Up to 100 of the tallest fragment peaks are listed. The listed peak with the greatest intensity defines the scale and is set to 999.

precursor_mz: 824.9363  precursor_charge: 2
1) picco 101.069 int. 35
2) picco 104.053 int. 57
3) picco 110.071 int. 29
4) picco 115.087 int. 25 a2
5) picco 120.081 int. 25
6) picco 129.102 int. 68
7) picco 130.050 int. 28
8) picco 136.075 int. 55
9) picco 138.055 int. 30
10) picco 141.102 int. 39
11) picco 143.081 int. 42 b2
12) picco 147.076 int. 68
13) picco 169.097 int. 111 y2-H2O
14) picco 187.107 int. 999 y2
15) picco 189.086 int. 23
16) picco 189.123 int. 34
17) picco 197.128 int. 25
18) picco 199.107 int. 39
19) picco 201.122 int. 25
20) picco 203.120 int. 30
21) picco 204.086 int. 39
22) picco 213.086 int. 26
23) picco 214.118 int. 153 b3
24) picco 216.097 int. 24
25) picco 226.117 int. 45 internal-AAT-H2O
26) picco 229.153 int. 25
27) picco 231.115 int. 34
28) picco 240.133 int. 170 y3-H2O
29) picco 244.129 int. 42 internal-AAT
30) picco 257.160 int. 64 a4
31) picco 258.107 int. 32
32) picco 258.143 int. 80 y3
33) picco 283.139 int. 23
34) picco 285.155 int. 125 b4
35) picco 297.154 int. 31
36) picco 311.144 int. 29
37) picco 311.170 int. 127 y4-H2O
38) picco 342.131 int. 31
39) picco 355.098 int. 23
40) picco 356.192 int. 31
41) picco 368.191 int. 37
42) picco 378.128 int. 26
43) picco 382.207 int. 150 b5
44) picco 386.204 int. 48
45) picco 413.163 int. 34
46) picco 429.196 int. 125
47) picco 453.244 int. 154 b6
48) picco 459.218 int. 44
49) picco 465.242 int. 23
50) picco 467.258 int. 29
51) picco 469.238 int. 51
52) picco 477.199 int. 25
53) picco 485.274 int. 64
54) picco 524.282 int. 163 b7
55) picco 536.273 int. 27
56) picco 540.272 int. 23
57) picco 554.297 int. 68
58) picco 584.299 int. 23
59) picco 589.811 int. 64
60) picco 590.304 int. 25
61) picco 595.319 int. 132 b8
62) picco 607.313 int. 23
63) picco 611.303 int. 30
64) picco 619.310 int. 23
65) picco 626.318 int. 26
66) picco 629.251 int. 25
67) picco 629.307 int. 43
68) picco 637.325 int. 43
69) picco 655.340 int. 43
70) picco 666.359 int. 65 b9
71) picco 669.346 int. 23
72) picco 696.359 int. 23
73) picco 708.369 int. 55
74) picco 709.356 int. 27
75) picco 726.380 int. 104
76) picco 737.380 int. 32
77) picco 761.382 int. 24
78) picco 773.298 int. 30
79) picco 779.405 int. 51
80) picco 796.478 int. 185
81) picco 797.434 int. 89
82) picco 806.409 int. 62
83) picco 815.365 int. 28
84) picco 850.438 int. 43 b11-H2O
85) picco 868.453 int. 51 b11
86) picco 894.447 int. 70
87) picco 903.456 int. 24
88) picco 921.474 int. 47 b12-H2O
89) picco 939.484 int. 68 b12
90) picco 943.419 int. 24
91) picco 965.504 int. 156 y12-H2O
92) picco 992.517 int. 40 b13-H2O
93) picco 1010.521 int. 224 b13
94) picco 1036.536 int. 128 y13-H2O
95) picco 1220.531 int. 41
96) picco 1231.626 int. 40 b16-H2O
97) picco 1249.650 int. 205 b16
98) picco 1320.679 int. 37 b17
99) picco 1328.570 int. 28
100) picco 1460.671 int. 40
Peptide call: AAAAPAAAATTAAPAAAAAPA
ID confidence: 0.99
Molecular formula: C71H117N21O24
Matched intensity: 56%
Cleavages seen: 15 of 20
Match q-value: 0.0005
Precursor neutral mass: 1647.858 Da
Residues whose order the peaks leave open: P14-A16, P20-A21

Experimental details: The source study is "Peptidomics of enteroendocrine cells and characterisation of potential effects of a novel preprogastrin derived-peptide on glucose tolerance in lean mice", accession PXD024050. Material from Mus musculus was analysed. Prep note: protease digestion skipped. Acquired on Q Exactive.